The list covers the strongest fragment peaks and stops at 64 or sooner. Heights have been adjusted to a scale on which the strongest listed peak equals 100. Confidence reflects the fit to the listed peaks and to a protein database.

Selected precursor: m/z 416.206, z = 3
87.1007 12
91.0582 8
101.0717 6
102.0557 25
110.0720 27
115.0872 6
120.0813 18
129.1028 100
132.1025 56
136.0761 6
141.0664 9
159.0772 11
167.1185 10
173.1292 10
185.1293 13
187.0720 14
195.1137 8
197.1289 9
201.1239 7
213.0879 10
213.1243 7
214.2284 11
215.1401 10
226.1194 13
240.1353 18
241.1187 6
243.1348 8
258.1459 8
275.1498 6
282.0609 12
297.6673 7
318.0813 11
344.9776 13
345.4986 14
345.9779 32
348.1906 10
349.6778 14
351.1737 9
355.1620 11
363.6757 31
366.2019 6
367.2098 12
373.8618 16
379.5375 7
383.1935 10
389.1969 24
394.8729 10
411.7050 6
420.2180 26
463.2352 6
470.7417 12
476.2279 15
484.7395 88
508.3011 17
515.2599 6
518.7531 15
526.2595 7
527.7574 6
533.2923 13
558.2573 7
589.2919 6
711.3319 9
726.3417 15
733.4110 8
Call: KETETHLEM[+15.9949]L
Probability: 0.99
From protein: MORC family CW-type zinc finger protein 4 (MORC4, Q8TE76)
Residues: 861-870
Species: Homo sapiens
Stretches of unproven order: K1-E2, T3-H6
Fragment matches: 484.74 = b8++; 132.10 = y1; 363.68 = b6++; 110.07 = immonium H; 420.22 = b7++; 102.06 = immonium E; 240.14 = b2-H2O; 726.34 = b6; 476.23 = b8-NH3++; 355.16 = b6-NH3++; 394.87 = precursor-CH4SO+++; 215.14 = y2-CH4SO; 258.15 = b2; 558.26 = b9++; 241.12 = b2-NH3; 411.71 = b7-NH3++

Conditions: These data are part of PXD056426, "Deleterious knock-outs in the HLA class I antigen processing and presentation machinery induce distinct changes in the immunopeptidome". The sample was sourced from Homo sapiens. Recorded for this sample: strain: HAP1; material: cultured cells; extract: HLA class I immunopeptides (W6/32 immunoprecipitation). No protease was used to prepare these peptides. Fragmentation by HCD; spectra measured on Q Exactive HF.